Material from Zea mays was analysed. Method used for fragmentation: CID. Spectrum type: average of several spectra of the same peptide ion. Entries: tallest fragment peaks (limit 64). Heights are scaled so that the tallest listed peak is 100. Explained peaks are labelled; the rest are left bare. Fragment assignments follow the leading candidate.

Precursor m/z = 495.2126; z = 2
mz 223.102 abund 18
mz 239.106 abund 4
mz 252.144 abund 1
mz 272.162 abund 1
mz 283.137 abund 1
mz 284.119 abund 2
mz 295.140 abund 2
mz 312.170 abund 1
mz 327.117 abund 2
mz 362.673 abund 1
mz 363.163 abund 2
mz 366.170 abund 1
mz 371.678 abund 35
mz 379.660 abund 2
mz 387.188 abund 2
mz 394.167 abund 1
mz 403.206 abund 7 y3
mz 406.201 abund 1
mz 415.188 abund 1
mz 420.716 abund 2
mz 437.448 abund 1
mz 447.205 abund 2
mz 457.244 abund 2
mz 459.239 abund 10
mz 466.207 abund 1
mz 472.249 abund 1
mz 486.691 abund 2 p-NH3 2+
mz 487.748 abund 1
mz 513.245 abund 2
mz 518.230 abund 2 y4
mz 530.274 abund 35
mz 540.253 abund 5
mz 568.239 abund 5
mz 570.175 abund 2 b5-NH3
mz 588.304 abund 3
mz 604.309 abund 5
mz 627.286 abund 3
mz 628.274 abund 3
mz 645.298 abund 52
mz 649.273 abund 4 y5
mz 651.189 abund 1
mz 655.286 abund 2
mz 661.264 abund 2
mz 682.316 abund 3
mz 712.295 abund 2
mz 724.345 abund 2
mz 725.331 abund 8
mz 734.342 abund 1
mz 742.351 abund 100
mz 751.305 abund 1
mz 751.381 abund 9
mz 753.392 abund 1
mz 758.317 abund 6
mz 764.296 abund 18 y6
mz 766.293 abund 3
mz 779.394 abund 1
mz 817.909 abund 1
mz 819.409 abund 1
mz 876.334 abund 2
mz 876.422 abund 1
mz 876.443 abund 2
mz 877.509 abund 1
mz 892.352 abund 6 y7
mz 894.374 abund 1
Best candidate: PQDMDMPR (prob. 90%)
PTMs: none
Molecular formula: C39H64N12O14S2
Monoisotopic mass: 988.4106 Da
Species: Zea mays
Order taken from the database: M6-R8